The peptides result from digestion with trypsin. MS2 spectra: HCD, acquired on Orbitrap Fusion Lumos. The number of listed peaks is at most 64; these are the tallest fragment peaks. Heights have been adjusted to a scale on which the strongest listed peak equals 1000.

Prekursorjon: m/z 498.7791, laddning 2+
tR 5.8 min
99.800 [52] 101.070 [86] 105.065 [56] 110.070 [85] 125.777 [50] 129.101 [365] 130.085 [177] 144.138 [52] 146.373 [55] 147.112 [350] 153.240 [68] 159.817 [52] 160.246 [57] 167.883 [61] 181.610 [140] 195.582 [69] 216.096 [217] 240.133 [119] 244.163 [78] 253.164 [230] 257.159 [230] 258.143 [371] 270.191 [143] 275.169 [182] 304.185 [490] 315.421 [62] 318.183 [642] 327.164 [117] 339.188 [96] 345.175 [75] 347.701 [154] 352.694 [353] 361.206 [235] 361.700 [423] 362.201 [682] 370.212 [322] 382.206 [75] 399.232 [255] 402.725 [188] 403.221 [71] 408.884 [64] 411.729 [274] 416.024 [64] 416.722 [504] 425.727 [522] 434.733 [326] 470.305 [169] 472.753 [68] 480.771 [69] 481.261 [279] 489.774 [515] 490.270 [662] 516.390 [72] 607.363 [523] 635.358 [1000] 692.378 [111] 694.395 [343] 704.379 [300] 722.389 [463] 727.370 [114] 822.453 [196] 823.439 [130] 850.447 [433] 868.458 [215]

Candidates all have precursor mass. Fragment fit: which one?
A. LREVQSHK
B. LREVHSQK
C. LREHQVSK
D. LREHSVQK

B fits best. Count of matched b and y ions: 6 for A, 12 for B, 6 for C and 9 for D.

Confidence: 95%
Peak assignments:
Q immonium 101.070
H immonium 110.070
y_1-18 129.101
y_1-17 130.085
y_1 147.112
SQ internal 216.096
b_2-17 253.164
y_2-18 257.159
y_2-17 258.143
b_2 270.191
y_2 275.169
b_5(2+) 318.183
y_3-17 345.175
b_6-18(2+) 352.694
b_6(2+) 361.700
y_3 362.201
b_3-17 382.206
b_3 399.232
b_7-18(2+) 416.722
b_7(2+) 425.727
precursor-18(2+) 489.774
precursor-17(2+) 490.270
a_5 607.363
b_5 635.358
a_6 694.395
b_6-18 704.379
b_6 722.389
y_6 727.370
a_7 822.453
b_7 850.447